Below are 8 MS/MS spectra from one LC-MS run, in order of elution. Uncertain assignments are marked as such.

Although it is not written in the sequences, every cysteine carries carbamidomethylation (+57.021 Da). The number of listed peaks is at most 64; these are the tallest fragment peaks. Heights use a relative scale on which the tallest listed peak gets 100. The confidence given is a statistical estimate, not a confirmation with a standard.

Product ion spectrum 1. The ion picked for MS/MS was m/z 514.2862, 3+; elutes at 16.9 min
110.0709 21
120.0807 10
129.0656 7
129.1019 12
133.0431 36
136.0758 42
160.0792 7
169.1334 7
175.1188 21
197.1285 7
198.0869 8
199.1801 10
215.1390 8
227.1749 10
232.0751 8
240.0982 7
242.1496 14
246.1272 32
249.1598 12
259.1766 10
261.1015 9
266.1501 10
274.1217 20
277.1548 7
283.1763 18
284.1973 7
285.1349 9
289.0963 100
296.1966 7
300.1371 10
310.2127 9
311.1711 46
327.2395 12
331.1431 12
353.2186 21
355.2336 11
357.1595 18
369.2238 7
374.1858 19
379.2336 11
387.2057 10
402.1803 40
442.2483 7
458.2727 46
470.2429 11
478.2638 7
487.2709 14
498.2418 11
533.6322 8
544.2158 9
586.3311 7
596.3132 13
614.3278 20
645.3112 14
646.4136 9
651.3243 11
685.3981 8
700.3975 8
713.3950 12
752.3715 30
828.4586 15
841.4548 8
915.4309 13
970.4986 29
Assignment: VR(+14.02)EQSVQEIPVSR, probability 0.50; or VRE(+14.02)QSVQEIPVSR, probability 0.35
The site of the modification is ambiguous.
What each peak is, taking the likeliest candidate:
  175.1188 y1
  458.2727 y4
  586.3311 a5
  596.3132 b5-H2O
  614.3278 b5
  685.3981 a6
  700.3975 y6
  713.3950 b6
  828.4586 y7
  841.4548 b7
  970.4986 b8

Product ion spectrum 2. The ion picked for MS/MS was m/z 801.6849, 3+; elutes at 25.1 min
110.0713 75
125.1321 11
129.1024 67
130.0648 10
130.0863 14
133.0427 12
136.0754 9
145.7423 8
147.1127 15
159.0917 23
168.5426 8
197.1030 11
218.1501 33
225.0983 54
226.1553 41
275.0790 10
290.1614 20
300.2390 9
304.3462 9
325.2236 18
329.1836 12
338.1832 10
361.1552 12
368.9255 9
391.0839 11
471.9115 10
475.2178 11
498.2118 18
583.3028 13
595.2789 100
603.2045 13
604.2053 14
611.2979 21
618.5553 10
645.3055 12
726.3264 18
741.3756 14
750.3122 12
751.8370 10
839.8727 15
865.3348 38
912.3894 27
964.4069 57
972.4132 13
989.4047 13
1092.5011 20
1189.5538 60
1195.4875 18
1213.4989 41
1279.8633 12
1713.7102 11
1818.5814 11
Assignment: HSICIN(+0.98)GEWDPKVDCNEEAK via the M+1 peak, probability 0.90
What each peak is:
  110.0713 imm(H)
  129.1024 y1-H2O
  130.0863 y1-NH3
  133.0427 imm(C(cam))
  147.1127 y1
  159.0917 imm(W)
  197.1030 a2
  218.1501 y2
  225.0983 b2
  226.1553 internal PK
  275.0790 internal CN
  325.2236 internal PKV
  329.1836 y3-H2O
  338.1832 b3
  361.1552 internal SIC
  498.2118 b4
  583.3028 a5
  595.2789 y10²⁺
  611.2979 b5
  726.3264 b6
  750.3122 y6
  865.3348 y7
  912.3894 b8
  964.4069 y8
  1092.5011 y9
  1189.5538 y10
  1195.4875 b10-H2O
  1213.4989 b10

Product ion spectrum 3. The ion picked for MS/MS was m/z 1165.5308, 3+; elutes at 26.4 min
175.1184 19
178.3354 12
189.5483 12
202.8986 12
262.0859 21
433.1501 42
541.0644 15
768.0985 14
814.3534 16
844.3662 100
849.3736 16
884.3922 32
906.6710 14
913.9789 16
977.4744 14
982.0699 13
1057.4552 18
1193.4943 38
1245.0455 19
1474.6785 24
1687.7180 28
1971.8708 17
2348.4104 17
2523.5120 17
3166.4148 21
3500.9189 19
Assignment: TCGNIPDLDHGDVKPSVPPYHHGDSVEFSCR via the M+2 peak, probability 0.60
What each peak is:
  175.1184 y1
  262.0859 b2
  433.1501 b4
  844.3662 y14²⁺
  884.3922 y7
  1193.4943 y10
  1687.7180 y14

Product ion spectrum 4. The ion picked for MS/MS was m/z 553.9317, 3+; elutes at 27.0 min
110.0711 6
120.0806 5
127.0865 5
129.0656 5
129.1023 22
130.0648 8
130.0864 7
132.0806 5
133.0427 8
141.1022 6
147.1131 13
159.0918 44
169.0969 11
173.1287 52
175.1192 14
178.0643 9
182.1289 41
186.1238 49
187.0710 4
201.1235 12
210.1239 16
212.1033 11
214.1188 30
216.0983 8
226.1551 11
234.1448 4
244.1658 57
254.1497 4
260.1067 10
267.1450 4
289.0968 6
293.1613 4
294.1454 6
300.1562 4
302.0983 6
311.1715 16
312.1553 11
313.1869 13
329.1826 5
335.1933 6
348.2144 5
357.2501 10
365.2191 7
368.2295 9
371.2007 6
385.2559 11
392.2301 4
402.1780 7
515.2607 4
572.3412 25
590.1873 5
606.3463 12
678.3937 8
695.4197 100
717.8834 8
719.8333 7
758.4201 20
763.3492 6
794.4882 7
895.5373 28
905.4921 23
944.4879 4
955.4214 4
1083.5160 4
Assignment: NVVCQN(+0.98)GEWSQLPK, probability 0.80; or NVVCQ(+0.98)NGEWSQLPK, probability 0.05
What each peak is, taking the likeliest candidate:
  129.1023 y1-H2O
  130.0864 y1-NH3
  133.0427 imm(C(cam))
  147.1131 y1
  159.0918 imm(W)
  186.1238 a2
  214.1188 b2
  226.1551 y2-H2O
  244.1658 y2
  302.0983 internal N(+0.98)GE
  311.1715 internal SQL-H2O
  313.1869 b3
  329.1826 internal SQL
  357.2501 y3
  371.2007 y6-NH3²⁺
  402.1780 internal WSQ
  515.2607 internal WSQL
  572.3412 y5
  758.4201 y6
  944.4879 y8

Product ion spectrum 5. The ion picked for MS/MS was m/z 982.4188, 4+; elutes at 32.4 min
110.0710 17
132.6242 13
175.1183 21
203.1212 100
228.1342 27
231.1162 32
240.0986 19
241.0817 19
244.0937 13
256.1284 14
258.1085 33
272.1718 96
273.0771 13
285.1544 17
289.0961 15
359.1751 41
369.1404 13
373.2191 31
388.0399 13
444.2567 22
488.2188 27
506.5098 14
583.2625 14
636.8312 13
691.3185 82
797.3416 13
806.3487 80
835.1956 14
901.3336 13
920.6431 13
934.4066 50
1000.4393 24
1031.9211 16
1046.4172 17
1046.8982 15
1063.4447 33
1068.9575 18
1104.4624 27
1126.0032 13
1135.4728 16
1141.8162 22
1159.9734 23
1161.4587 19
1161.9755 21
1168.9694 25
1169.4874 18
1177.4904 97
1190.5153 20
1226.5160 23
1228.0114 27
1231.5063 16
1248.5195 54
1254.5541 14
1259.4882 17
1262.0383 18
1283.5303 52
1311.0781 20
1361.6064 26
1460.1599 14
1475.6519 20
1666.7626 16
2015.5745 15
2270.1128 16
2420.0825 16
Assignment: no confident match

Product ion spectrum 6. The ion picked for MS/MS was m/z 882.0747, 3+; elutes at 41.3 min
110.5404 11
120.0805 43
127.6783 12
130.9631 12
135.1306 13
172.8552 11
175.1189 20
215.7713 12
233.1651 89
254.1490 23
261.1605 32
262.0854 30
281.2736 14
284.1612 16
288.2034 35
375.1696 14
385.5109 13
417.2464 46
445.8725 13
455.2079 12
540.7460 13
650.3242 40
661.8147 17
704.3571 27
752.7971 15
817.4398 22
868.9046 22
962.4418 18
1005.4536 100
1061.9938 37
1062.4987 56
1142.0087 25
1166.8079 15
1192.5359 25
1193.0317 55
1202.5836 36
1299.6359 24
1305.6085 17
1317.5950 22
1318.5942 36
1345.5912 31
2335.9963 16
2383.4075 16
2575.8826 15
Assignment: FITCISGEWTQPPQCIATDELR with a sodium ion in place of a proton (+21.982 Da) (unlocalised), probability 0.90
What each peak is:
  120.0805 imm(F)
  175.1189 y1
  233.1651 a2
  261.1605 b2
  262.0854 internal TC
  288.2034 y2
  375.1696 internal ITC
  417.2464 y3
  650.3242 y11²⁺
  704.3571 y6
  817.4398 y7
  1005.4536 y17²⁺
  1061.9938 y18²⁺
  1062.4987 y18²⁺ isotope
  1142.0087 y19²⁺
  1192.5359 y20²⁺
  1193.0317 y20²⁺ isotope
  1202.5836 y10
  1299.6359 y11
  1317.5950 a11
  1345.5912 b11

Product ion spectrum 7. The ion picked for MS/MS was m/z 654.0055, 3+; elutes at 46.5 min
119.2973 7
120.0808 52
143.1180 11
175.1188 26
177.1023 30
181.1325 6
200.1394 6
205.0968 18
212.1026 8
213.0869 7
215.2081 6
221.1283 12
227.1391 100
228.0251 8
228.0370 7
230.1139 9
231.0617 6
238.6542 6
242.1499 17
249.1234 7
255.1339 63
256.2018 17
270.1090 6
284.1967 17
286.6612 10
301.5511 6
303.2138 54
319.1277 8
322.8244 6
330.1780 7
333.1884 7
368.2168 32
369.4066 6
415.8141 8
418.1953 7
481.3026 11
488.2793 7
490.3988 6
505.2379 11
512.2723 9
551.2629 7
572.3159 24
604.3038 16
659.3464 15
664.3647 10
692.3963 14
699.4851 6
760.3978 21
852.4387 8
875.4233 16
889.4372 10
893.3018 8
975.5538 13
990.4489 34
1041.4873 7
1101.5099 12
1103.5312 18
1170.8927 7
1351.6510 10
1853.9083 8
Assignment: (+26.02)-EVLLQTFLDDTSPGDKR, probability 0.90
What each peak is:
  120.0808 imm(F)
  175.1188 y1
  212.1026 internal QT-H2O
  221.1283 internal TF-CO
  227.1391 a2
  230.1139 internal QT
  231.0617 internal DD
  242.1499 internal LQ
  249.1234 internal TF
  255.1339 b2
  270.1090 internal PGD
  286.6612 y5²⁺
  303.2138 y2
  330.1780 y6²⁺
  368.2168 b3
  481.3026 b4
  572.3159 y5
  659.3464 y6
  692.3963 b6-H2O
  760.3978 y7
  875.4233 y8
  990.4489 y9
  1103.5312 y10
  1351.6510 y12

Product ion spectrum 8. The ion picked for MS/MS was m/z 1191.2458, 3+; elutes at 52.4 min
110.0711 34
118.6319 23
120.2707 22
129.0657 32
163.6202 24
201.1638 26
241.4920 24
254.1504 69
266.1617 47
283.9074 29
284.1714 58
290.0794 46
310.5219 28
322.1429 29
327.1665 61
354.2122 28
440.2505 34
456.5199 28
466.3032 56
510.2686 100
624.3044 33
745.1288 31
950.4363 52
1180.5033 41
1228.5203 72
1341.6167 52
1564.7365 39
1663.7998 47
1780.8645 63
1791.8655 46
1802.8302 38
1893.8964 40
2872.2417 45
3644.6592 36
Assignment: ECVGFGAVQEVPVGLVQPASAILYDYYNPEHK with a sodium ion in place of a proton (+21.982 Da) (unlocalised), probability 0.40
What each peak is:
  110.0711 imm(H)
  129.0657 internal GA
  254.1504 internal PVG
  266.1617 y2-H2O
  284.1714 y2
  290.0794 b2
  327.1665 internal PASA
  440.2505 internal PASAI
  466.3032 internal PVGLV
  510.2686 y4
  624.3044 y5
  950.4363 y7
  1180.5033 b11-H2O
  1228.5203 y9
  1341.6167 y10
  1564.7365 b15
  1663.7998 b16
  1780.8645 y15
  1791.8655 b17

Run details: The digesting enzyme was trypsin. The experiment used Q Exactive as its mass spectrometer.